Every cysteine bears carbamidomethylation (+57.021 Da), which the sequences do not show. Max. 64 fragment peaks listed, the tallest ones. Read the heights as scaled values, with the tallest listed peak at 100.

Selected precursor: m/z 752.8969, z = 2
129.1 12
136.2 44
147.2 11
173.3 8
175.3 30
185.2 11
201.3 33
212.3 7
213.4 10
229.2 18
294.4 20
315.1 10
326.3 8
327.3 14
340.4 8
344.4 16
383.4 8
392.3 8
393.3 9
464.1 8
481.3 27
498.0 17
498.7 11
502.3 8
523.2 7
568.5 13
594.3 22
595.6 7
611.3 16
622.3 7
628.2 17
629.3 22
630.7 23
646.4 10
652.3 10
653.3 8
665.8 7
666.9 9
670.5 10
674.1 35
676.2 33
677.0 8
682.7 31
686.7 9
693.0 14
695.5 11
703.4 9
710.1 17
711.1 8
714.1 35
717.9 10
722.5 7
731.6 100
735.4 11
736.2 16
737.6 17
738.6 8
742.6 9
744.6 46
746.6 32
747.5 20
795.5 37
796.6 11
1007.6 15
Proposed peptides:
* DPNK(carb)LVLCEVFK (prob. 90%)
Elemental formula: C67H109N17O20S; Calculated mass: 1503.7756 Da; Explained intensity: 21%; Bond coverage: 8 of 11; Neutral mass: 1503.779 Da; Order not shown by the fragments: P2-N3, L7-E9
Assigned peaks:
129.1 12 y1-18
136.2 44 none
147.2 11 y1
173.3 8 none
175.3 30 none
185.2 11 a2
201.3 33 none
212.3 7 none
213.4 10 none
229.2 18 none
294.4 20 y2
315.1 10 none
326.3 8 none
327.3 14 b3
340.4 8 none
344.4 16 none
383.4 8 none
392.3 8 none
393.3 9 y3
464.1 8 none
481.3 27 b4-17
498.0 17 b4
498.7 11 none
502.3 8 none
523.2 7 none
568.5 13 none
594.3 22 b5-17
595.6 7 none
611.3 16 b5
622.3 7 none
628.2 17 none
629.3 22 none
630.7 23 none
646.4 10 none
652.3 10 none
653.3 8 none
665.8 7 none
666.9 9 none
670.5 10 none
674.1 35 none
676.2 33 none
677.0 8 none
682.7 31 none
686.7 9 none
693.0 14 none
695.5 11 y11^2
703.4 9 none
710.1 17 none
711.1 8 none
714.1 35 none
717.9 10 none
722.5 7 none
731.6 100 none
735.4 11 none
736.2 16 none
737.6 17 none
738.6 8 none
742.6 9 none
744.6 46 none
746.6 32 none
747.5 20 none
795.5 37 y6
796.6 11 y6 isotope
1007.6 15 y8

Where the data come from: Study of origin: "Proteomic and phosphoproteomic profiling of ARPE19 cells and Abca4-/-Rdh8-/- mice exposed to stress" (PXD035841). Species in the dataset: Homo sapiens and Mus musculus. Recorded for this sample: genotype: Abca4-/-Rdh8-/- double knockout; material: retina. enzyme=trypsin. For these measurements the instrument was Orbitrap Fusion Lumos and fragmentation was done by HCD. Expect fragment mass errors of up to 0.5 m/z.